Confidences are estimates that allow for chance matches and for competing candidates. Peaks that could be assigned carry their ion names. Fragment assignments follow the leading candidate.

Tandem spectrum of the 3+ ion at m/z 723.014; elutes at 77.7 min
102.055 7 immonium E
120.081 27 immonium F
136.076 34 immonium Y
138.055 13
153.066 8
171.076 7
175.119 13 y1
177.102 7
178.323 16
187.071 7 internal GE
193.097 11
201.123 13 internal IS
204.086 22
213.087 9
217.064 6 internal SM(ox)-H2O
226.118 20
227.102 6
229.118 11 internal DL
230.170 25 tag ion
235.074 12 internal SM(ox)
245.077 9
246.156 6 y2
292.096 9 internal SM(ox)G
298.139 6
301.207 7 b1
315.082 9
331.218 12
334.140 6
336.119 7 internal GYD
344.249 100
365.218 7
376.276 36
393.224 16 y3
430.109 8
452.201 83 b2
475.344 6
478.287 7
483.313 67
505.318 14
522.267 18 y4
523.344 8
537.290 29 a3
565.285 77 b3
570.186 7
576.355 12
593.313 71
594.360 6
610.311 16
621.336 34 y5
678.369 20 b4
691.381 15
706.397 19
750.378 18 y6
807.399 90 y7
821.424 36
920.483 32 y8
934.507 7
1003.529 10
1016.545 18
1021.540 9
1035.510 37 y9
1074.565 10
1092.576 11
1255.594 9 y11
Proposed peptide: (tmt)-AC(triox)LISM(ox)GYDLGEVEFAR (prob. 0.90)
Theoretical neutral mass: 2166.0176 Da
Backbone bonds with an ion: 14 of 16
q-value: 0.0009
Species: Mus musculus
Order not shown by the fragments: S5-M6, G7-Y8

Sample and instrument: Organism: Mus musculus. Recorded for this sample: strain: C57BL/6J; material: quadriceps muscle; extract: TiO2 phosphopeptide enrichment (acetyl-lysine flow-through); sex: male; mixed groups: young, aged, aged + Corylin, pooled reference. Digestion protease: trypsin. Instrument for these spectra: Orbitrap Fusion Lumos.